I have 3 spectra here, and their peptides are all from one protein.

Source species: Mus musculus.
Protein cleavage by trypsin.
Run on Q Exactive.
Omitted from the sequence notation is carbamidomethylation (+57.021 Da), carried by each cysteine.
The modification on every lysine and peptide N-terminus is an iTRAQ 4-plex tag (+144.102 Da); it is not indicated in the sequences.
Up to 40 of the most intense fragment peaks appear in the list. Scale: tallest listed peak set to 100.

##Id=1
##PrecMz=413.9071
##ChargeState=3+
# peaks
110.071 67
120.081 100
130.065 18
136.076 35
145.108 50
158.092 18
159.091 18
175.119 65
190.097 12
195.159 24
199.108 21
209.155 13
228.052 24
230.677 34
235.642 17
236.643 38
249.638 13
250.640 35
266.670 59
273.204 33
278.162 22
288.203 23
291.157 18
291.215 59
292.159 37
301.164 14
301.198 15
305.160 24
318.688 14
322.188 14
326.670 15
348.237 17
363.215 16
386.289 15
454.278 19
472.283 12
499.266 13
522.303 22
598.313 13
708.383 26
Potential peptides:
  KDWSLFR [99%]
Marked peaks:
- y(1), 175.119
- y(2), 322.188
- y(4), 522.303
- y(5), 708.383
- b(1)^2+, 209.155
- b(2)^2+, 266.670
- y(1)-17, 158.092
- y(2)-17, 305.160
- imm F, 120.081
- imm W, 159.091
- cleaved tag, 145.108

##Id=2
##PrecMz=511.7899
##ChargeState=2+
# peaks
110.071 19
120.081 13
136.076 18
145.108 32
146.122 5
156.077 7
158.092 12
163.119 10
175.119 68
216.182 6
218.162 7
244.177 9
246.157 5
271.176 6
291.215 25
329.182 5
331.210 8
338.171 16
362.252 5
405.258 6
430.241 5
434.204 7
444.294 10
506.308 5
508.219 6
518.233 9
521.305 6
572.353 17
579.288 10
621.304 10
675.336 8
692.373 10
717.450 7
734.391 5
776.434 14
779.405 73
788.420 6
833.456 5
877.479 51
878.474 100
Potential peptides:
  VSIQFER [98%]
Marked peaks:
- y(1), 175.119
- y(4), 579.288
- y(5), 692.373
- y(6), 779.405
- b(1), 244.177
- b(2), 331.210
- b(3), 444.294
- b(4), 572.353
- y(1)-17, 158.092
- y(3)-17, 434.204
- a(1), 216.182
- int SIQ, 329.182
- imm F, 120.081
- cleaved tag, 145.108

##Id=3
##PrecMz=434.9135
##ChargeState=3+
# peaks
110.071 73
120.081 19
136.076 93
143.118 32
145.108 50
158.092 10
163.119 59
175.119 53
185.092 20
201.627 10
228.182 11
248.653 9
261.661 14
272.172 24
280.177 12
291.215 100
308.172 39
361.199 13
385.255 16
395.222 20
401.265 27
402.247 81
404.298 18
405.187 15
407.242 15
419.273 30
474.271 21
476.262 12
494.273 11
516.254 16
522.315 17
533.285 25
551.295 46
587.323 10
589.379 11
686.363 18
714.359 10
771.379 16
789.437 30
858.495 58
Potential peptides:
  YVSGYGLQK [99%]
Marked peaks:
- y(1), 291.215
- y(2), 419.273
- y(4), 589.379
- b(1), 308.172
- b(2), 407.242
- b(3), 494.273
- b(4), 551.295
- b(5), 714.359
- b(6), 771.379
- y(2)-18, 401.265
- y(2)-17, 402.247
- y(2)-17^2+, 201.627
- b(3)-18, 476.262
- b(4)-18, 533.285
- a(1), 280.177
- a(5), 686.363
- imm Y, 136.076
- cleaved tag, 145.108

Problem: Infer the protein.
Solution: GPI-anchor transamidase component PIGT (Pigt, Q8BXQ2).

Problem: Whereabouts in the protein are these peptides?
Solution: KDWSLFR (260-266), YVSGYGLQK (361-369), VSIQFER (446-452).

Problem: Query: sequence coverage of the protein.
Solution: 23 of 582 residues; coverage 4%.